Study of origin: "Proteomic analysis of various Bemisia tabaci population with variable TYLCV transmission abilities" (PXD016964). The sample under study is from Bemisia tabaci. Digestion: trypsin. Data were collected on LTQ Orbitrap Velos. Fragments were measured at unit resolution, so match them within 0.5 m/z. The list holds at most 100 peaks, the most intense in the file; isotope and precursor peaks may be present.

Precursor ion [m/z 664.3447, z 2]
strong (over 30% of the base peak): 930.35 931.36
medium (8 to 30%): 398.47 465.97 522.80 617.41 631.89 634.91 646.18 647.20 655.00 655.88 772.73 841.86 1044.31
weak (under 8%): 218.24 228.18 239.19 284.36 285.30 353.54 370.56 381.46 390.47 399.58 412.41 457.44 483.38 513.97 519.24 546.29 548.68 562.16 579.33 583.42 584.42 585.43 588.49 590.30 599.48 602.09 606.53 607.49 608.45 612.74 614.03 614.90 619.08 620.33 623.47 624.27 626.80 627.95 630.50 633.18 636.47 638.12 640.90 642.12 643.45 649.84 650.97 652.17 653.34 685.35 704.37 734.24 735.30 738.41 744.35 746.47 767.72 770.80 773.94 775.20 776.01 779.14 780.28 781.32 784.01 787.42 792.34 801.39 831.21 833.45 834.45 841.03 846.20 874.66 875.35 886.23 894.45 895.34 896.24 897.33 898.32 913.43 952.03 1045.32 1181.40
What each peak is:
* 519.24 = y5
* 590.30 = y6
* 704.37 = y7
* 833.45 = y8
* 930.35 = y9
* 465.97 = y9++
* 1044.31 = y10
* 522.80 = y10++
* 398.47 = b4
* 624.27 = b6
* 738.41 = b7
* 913.43 = y9-NH3
* 792.34 = b8-NH3
* 655.00 = precursor-H2O++
* 399.58 = b4 isotope
* 931.36 = y9 isotope
* 1045.32 = y10 isotope
Sequences that fit:
- LGLNPENAETAAK (prob. 99%)
Mods: none
Chemical formula: C56H94N16O21
Monoisotopic mass: 1326.6779 Da
Precursor error: -2.3 ppm
Matched intensity: 45%
Cleavages seen: 6 of 12
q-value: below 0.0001
Protein: Uncharacterized protein (BEMITA_LOCUS12434, A0A9P0AL26)
Position in protein: 177-189
Measured neutral mass: 1326.675 Da